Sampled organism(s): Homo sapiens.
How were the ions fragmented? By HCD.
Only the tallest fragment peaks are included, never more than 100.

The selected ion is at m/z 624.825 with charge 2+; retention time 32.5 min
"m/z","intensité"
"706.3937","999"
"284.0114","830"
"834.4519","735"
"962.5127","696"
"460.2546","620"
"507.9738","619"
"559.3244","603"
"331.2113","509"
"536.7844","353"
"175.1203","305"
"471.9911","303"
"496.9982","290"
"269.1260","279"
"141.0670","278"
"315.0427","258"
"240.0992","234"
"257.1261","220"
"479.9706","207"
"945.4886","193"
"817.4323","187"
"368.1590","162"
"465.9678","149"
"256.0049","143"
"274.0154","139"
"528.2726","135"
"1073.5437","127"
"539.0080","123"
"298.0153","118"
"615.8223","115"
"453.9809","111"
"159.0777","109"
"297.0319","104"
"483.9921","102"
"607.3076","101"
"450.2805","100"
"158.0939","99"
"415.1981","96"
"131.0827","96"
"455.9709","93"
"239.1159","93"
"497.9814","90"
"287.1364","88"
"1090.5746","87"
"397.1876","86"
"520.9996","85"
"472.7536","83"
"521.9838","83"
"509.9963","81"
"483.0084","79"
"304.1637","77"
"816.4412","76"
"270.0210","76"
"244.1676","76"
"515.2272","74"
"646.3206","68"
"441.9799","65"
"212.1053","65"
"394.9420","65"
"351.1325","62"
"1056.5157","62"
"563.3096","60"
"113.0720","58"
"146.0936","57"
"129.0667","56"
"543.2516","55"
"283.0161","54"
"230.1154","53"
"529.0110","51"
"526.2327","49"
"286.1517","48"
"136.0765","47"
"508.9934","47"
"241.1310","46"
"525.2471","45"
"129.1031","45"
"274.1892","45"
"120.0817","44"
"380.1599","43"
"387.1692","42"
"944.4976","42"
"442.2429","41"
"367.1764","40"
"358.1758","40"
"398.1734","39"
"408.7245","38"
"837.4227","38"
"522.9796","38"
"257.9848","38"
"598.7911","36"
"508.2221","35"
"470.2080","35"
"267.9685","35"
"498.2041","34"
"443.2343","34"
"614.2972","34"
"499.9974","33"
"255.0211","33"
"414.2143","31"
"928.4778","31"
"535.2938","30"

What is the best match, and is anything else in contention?
GTQQQFVEGVR [near certain]

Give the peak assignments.
175.12 = y1, 274.19 = y2, 331.21 = y3, 460.25 = y4, 559.32 = y5, 706.39 = y6, 834.45 = y7, 962.51 = y8, 1090.57 = y9, 159.08 = b2, 287.14 = b3, 415.20 = b4, 543.25 = b5, 158.09 = y1-NH3, 442.24 = y4-H2O, 816.44 = y7-H2O, 817.43 = y7-NH3, 408.72 = y7-H2O²⁺, 944.50 = y8-H2O, 945.49 = y8-NH3, 472.75 = y8-H2O²⁺, 1073.54 = y9-NH3, 536.78 = y9-H2O²⁺, 141.07 = b2-H2O, 269.13 = b3-H2O, 397.19 = b4-H2O, 398.17 = b4-NH3, 525.25 = b5-H2O, 526.23 = b5-NH3, 1056.52 = b10-H2O, 131.08 = a2, 615.82 = prec-H2O²⁺, 212.11 = internal TQ-H2O, 230.12 = internal TQ, 257.13 = internal QQ, 358.18 = internal TQQ, 120.08 = imm F

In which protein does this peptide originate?
Catenin beta-1 (CTNNB1, P35222), residues 555 to 565.